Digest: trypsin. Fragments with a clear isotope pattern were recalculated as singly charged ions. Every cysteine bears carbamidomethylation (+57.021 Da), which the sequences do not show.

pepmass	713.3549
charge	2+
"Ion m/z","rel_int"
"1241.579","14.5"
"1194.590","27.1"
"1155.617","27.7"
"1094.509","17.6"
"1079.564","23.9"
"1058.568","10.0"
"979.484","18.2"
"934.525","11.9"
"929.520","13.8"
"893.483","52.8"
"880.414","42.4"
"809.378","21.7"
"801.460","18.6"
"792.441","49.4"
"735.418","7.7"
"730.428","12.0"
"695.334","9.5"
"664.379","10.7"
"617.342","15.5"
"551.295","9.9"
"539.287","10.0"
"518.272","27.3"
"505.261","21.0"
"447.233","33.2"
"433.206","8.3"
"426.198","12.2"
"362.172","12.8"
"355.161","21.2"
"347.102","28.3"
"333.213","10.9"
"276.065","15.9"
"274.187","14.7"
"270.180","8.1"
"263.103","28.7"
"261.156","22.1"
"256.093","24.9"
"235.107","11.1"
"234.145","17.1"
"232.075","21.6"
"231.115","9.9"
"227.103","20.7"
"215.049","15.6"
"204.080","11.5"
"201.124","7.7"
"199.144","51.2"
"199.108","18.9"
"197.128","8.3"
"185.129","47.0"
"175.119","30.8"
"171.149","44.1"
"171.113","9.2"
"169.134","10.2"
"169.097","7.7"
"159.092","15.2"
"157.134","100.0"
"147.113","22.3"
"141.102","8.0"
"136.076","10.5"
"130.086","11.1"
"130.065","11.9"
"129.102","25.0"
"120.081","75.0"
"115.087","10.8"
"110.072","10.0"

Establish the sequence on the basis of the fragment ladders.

The precursor has m/z 713.3549 and charge 2+, which gives a neutral mass of 1424.695 Da.

y ions: C-terminus first, starting mass water plus a proton (19.018):
y1 147.113: +128.095 = K
y2 234.145: +87.032 = S
y3 333.213: +99.068 = V
y5 505.261: +172.048 = a gap that could be D + G
y6 695.334: +190.073 = W(+3.99)
y7 809.378: +114.044 = N
y8 880.414: +71.036 = A
y9 979.484: +99.070 = V
y10 1094.509: +115.025 = D
y11 1241.579: +147.070 = F
How far from the last y ion to MH+? 184.12 = a gap that could be A + L/I

Partial sequence: (184.12 Da)FDVANW(kyn)(172.048 Da)VSK.

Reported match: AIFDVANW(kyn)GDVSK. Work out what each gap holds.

184.12 = AI (calculated 184.121)
172.048 = GD (calculated 172.048)
Calculated mass 1424.694 Da; observed 1424.695 Da.

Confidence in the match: 90%
Ion assignments:
120.08	immonium F
129.10	y1-H2O+
130.09	y1-NH3+
147.11	y1+
157.13	a2+
159.09	immonium W
185.13	b2+
234.15	y2+
333.21	y3+
362.17	internal-FDV
433.21	internal-FDVA
505.26	y5+
695.33	y6+
809.38	y7+
880.41	y8+
979.48	y9+
1094.51	y10+
1241.58	y11+